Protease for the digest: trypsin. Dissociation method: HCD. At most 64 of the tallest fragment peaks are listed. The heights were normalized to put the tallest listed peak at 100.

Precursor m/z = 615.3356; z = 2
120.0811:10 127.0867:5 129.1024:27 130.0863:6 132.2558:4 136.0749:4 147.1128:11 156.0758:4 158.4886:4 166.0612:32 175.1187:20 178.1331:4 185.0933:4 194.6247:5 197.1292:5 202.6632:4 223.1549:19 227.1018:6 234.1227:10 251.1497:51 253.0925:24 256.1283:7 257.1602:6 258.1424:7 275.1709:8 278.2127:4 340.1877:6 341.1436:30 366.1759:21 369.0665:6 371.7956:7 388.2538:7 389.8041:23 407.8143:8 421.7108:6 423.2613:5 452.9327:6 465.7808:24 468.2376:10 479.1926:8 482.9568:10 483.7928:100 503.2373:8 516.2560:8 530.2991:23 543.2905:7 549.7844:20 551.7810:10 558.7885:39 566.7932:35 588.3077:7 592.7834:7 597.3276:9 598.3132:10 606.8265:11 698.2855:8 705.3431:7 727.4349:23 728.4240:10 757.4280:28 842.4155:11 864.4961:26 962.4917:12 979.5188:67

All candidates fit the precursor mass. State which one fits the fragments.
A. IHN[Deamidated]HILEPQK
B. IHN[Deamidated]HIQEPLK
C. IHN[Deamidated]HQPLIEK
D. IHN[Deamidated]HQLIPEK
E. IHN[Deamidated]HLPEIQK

IHN[Deamidated]HLPEIQK, candidate E. b and y ions that find a matching peak: 9 for A, 8 for B, 8 for C, 8 for D and 12 for E.

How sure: confident, 99%
Peak labels:
* 147.1128 = y1+
* 275.1709 = y2+
* 388.2538 = y3+
* 727.4349 = y6+
* 864.4961 = y7+
* 979.5188 = y8+
* 558.7885 = y9++
* 251.1497 = b2+
* 366.1759 = b3+
* 503.2373 = b4+
* 842.4155 = b7+
* 421.7108 = b7++
* 129.1024 = y1-H2O+
* 130.0863 = y1-NH3+
* 257.1602 = y2-H2O+
* 258.1424 = y2-NH3+
* 597.3276 = y5-NH3+
* 962.4917 = y8-NH3+
* 549.7844 = y9-H2O++
* 598.3132 = b5-H2O+
* 223.1549 = a2+
* 606.8265 = precursor-NH3++
* 340.1877 = internal-LPE